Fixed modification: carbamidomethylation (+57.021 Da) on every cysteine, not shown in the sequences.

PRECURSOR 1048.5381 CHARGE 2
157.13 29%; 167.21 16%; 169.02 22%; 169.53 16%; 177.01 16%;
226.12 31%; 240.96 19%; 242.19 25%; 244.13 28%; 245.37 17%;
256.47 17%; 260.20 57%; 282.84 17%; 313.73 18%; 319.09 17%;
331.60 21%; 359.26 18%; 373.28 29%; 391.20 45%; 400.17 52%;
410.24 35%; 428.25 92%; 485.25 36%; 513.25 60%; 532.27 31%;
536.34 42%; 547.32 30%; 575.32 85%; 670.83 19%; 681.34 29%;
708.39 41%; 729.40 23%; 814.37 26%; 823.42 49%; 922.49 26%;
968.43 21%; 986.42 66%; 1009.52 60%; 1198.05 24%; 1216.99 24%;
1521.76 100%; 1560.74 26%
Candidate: ALKDFPGMNISVDGDYIIK
ID confidence: very high, 99%
Lower-ranked matches: none found
Calculated monoisotopic mass: 2095.0660 Da | Precursor error: -2.1 ppm | Intensity explained: 64% | Protein match: Dihydrolipoamide acetyltransferase component of pyruvate dehydrogenase complex (Fjoh_4988, A5F9X8) | Position in protein: 287-305 | Measured neutral mass: 2095.062 Da
Annotated peaks:
1521.76	y14
428.25	b4
575.32	b5
1009.52	y9
513.25	int PGMNI
260.20	y2
400.17	int PGMN
823.42	y7
391.20	int KDF
536.34	y4
708.39	y6
410.24	b4-H2O
547.32	a5
157.13	a2
373.28	y3
244.13	int KD
1560.74	b15
922.49	y8
242.19	y2-H2O
729.40	b7

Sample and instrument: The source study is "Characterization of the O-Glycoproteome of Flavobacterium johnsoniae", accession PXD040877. Species of origin: Flavobacterium johnsoniae UW101. The sample: strain: UW101; extract: SDS-PAGE gel bands, trypsin digest. Protease for the digest: trypsin. Instrument for these spectra: Orbitrap Fusion Lumos.